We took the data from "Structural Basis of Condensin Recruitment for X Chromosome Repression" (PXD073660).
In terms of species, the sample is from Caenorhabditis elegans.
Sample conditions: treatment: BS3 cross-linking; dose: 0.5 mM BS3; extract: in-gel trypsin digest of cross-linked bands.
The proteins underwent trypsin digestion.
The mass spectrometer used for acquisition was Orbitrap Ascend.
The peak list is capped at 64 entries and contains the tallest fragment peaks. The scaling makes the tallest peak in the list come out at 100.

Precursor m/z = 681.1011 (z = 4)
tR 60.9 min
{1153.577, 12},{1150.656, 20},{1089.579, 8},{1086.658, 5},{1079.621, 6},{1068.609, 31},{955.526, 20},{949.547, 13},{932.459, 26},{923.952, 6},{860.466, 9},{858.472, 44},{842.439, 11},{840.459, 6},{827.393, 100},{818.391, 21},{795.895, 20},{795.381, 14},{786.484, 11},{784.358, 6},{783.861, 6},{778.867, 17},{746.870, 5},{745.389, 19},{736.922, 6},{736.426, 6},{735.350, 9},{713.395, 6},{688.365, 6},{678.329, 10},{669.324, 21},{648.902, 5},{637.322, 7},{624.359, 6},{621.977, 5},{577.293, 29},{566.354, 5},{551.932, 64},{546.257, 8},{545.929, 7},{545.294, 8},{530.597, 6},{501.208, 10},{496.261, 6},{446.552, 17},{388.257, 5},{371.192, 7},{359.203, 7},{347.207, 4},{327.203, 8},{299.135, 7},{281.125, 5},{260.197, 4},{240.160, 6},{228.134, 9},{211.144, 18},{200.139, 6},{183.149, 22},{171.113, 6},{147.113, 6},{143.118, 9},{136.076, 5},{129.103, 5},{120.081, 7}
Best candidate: GLGFLQEIPIPSNW(+15.99)PVDAM(+15.99)KHSPR
Conf.: 90%
Modifications: oxidation on W14 and oxidation on M19; Elemental formula: C123H189N33O35S; Mass error: +0.3 ppm; Cleavages seen: 13 of 23; Taxon: Caenorhabditis elegans; Residues whose order the peaks leave open: G1-L2, F4-E7, P15-M19, S22-R24
Assignments:
- y3, 359.203
- y4, 496.261
- y5, 624.359
- y10, 1153.577
- y10^2, 577.293
- y11^2, 678.329
- y12^2, 735.350
- y13^2, 778.867
- y14^2, 827.393
- y14^3, 551.932
- y16^2, 932.459
- y16^3, 621.977
- b2, 171.113
- b3, 228.134
- b7, 745.389
- b8, 858.472
- b9, 955.526
- b10, 1068.609
- y10-CH4SO, 1089.579
- y10-CH4SO^2, 545.294
- y11-H2O^2, 669.324
- y13-CH4SO^2, 746.870
- y14-H2O^2, 818.391
- y16-NH3^2, 923.952
- b8-H2O, 840.459
- a2, 143.118
- a3, 200.139
- internal IP-CO, 183.149
- internal IP, 211.144
- internal PSN-H2O, 281.125
- internal PSN, 299.135
- internal LQE, 371.192
- internal PSNW(+15.99), 501.208
- imm. F, 120.081